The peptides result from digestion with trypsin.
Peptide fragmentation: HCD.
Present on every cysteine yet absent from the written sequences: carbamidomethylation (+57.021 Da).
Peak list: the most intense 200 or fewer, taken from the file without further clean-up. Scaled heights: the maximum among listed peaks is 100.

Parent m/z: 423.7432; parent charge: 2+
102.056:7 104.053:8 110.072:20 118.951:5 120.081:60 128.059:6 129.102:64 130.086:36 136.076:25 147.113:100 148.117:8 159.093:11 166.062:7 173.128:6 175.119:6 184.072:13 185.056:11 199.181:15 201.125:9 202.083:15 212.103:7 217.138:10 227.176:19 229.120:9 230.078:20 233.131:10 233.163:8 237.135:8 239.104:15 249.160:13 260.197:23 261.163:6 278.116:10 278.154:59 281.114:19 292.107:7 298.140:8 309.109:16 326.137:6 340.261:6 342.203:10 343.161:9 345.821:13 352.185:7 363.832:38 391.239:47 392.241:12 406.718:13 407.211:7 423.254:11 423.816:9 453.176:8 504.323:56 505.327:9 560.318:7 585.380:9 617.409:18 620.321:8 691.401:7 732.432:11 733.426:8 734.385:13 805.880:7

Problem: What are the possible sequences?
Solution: NDLILMK, 99%

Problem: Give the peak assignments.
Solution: 104.053 imm. M, 129.102 y1-H2O, 130.086 y1-NH3, 147.113 y1, 148.117 y1 isotope, 202.083 a2, 230.078 b2, 278.154 y2, 326.137 b3-NH3, 340.261 internal LIL, 342.203 internal DLI, 343.161 b3, 391.239 y3, 392.241 y3 isotope, 504.323 y4, 505.327 y4 isotope, 617.409 y5, 732.432 y6

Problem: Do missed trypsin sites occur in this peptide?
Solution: The peptide contains none.

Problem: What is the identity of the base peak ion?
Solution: mz=147.113; ion=y1; description=the last residue (K), charge 1+

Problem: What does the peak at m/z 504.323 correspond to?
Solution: The peak at m/z 504.323 is the ion y4, which here means the last 4 residues (ILMK), charge 1+.